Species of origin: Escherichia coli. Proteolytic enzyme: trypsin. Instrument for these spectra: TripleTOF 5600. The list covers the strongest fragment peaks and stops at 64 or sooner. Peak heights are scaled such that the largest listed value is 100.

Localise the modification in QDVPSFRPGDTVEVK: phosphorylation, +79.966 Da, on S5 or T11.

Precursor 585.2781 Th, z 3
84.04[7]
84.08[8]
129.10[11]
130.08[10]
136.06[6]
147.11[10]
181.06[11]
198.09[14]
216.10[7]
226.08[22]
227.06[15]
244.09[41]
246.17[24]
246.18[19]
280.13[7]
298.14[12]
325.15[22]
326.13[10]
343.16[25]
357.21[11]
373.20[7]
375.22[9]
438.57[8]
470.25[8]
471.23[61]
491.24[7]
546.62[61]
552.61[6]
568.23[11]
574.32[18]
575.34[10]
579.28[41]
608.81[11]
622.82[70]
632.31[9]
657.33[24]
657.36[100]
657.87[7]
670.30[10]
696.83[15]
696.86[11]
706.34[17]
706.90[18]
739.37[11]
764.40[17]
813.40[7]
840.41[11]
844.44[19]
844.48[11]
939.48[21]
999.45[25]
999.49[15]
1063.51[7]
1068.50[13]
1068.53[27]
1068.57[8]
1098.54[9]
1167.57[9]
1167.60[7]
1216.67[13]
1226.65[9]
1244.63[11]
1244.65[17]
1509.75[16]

The site is S5, that is, QDVPS[Phospho]FRPGDTVEVK. Evidence: y10(2+) at 574.32, y5 at 575.34 and y8 at 844.44. Fits S5. Does not fit T11.

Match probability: 99%
Assigned peaks: 147.11: y1, 246.18: y2, 375.22: y3, 575.34: y5, 844.44: y8, 574.32: y10(2+), 706.34: y12(2+), 471.23: y12(3+), 813.40: y14(2+), 244.09: b2, 343.16: b3, 357.21: y3-H2O, 608.81: y11-H3PO4(2+), 657.36: y12-H3PO4(2+), 764.40: y14-H3PO4(2+), 226.08: b2-H2O, 227.06: b2-NH3, 325.15: b3-H2O, 326.13: b3-NH3, 1509.75: b14-H3PO4, 216.10: a2, 552.61: precursor-H3PO4(3+), 579.28: precursor-H2O(3+), 568.23: int(PS[Phospho]FR)